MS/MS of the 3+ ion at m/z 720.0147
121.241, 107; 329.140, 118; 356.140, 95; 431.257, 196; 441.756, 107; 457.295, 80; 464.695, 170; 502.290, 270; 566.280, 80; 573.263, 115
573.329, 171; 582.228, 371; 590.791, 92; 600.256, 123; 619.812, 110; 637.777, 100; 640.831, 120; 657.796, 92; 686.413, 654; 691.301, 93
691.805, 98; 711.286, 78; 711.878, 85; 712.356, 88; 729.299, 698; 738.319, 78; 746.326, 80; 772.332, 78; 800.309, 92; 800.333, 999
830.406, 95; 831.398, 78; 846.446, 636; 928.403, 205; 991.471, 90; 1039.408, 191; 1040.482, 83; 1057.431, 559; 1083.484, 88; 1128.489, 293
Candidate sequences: {"HMSPEFAQEAALC(cam)LAANGIK": 0.99}
PTMs: carbamidomethylation on C13
Calculated mass: 2157.0347 Da
Intensity explained: 76%
Bond coverage: 13 of 19
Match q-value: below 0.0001
Observed mass: 2157.022 Da
Stretches of unproven order: H1-S3, P4-E5, N17-K20
Marked peaks:
329.140 → internal-AQE
356.140 → b3
431.257 → y4
464.695 → b8++
502.290 → y5
573.263 → internal-PEFAQ
573.329 → y6
582.228 → b5
600.256 → b11++
686.413 → y7
711.286 → b6-H2O
729.299 → b6
772.332 → a7
800.333 → b7
846.446 → y8
928.403 → b8
1039.408 → b9-H2O
1057.431 → b9
1128.489 → b10

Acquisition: Digestion was done with trypsin.